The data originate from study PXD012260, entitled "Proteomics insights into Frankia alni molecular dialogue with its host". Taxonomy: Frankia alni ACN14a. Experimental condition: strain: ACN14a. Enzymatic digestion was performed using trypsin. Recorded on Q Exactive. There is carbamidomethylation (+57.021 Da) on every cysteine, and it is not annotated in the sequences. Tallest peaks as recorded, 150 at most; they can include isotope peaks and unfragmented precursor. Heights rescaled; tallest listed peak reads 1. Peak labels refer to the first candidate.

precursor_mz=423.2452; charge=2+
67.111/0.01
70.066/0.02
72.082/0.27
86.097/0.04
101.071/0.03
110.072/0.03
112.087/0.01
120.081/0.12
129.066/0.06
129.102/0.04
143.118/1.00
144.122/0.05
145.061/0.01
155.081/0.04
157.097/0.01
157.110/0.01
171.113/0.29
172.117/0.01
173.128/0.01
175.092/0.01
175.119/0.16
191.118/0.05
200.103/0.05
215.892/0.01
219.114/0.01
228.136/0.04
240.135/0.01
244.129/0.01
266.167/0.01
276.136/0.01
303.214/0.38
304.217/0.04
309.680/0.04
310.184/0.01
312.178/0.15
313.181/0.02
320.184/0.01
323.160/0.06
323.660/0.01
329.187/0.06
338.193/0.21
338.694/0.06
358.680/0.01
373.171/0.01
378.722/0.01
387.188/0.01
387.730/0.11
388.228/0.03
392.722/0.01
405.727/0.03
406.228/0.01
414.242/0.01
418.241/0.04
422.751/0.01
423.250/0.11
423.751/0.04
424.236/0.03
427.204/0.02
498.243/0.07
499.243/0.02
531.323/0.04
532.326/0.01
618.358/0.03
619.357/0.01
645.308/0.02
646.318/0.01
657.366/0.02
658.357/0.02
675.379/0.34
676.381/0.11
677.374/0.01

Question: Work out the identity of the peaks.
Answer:
175.119	y1 +R
303.214	y2 +K
418.241	y3 +D
531.323	y4 +L
266.167	y4(2+)
618.358	y5 +S
309.680	y5(2+)
675.379	y6 +G
338.193	y6(2+)
387.730	y7(2+) +V
171.113	b2 +AV
228.136	b3 +G
157.110	y1-H2O
657.366	y6-H2O
658.357	y6-NH3
329.187	y6-H2O(2+)
378.722	y7-H2O(2+)
143.118	a2
414.242	p-H2O(2+)
129.102	int(VG-CO)
145.061	int(GS)
157.097	int(VG)
244.129	int(DK)
373.171	int(GSLD)
72.082	imm(V)
86.097	imm(L/I)
112.087	imm(R-NH3)
144.122	a2 M+1
172.117	b2 M+1
304.217	y2 M+1
310.184	y5(2+) M+1
338.694	y6(2+) M+1
388.228	y7(2+) M+1
532.326	y4 M+1
619.357	y5 M+1
676.381	y6 M+1

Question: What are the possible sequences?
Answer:
- AVGSLDKR (99%)

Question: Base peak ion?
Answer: m/z 143.118 corresponds to a2, i.e. the first 2 residues (AV), charge 1+, minus CO.

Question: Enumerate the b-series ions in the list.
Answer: b2 and b3.